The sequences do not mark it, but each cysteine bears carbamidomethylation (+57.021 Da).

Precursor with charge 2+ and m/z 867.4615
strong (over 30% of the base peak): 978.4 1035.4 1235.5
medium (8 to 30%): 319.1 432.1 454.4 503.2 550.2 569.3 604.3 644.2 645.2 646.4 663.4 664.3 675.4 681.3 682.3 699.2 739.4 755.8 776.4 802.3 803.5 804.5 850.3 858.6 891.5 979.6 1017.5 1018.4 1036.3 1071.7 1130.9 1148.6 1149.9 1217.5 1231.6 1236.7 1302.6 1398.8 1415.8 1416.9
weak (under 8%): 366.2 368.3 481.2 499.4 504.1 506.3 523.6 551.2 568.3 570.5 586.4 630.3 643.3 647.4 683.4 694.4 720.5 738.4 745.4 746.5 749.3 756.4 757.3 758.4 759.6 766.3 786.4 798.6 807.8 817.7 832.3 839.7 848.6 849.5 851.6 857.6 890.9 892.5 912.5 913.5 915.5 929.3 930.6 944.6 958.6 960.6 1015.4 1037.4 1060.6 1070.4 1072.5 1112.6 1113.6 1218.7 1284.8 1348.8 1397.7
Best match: ALNSLSLGSDTATALGSR (99%)
Monoisotopic mass: 1732.8955 Da; Precursor mass error: +7.4 ppm; Explained intensity: 58%; Bond coverage: 11 of 17; Protein: Ferric enterobactin transport system permease protein FepD (fepD, P23876); Protein positions: 216-233; Observed mass: 1732.908 Da; Order not shown by the fragments: A1-L5, G16-R18
Peak assignments:
  319.1 y(3)+
  432.1 y(4)+
  503.2 y(5)+
  604.3 y(6)+
  675.4 y(7)+
  776.4 y(8)+
  891.5 y(9)+
  978.4 y(10)+
  1035.4 y(11)+
  1148.6 y(12)+
  1235.5 y(13)+
  699.2 b(7)+
  756.4 b(8)+
  958.6 b(10)+
  1231.6 b(13)+
  1302.6 b(14)+
  1415.8 b(15)+
  1017.5 y(11)-H2O+
  1217.5 y(13)-H2O+
  481.2 b(5)-H2O+
  568.3 b(6)-H2O+
  569.3 b(6)-NH3+
  681.3 b(7)-H2O+
  682.3 b(7)-NH3+
  738.4 b(8)-H2O+
  739.4 b(8)-NH3+
  1112.6 b(12)-H2O+
  1397.7 b(15)-H2O+
  858.6 parent-H2O++
  504.1 y(5)+ iso1
  570.5 b(6)-NH3+ iso1
  683.4 b(7)-NH3+ iso1
  892.5 y(9)+ iso1
  979.6 y(10)+ iso1
  1036.3 y(11)+ iso1
  1236.7 y(13)+ iso1
  1416.9 b(15)+ iso1

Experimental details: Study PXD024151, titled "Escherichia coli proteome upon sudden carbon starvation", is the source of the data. Sample: Escherichia coli. For digestion, trypsin was used. Instrument used: LTQ Orbitrap Elite. Fragmentation used: CID. MS2 resolution: low (0.5 m/z tolerance).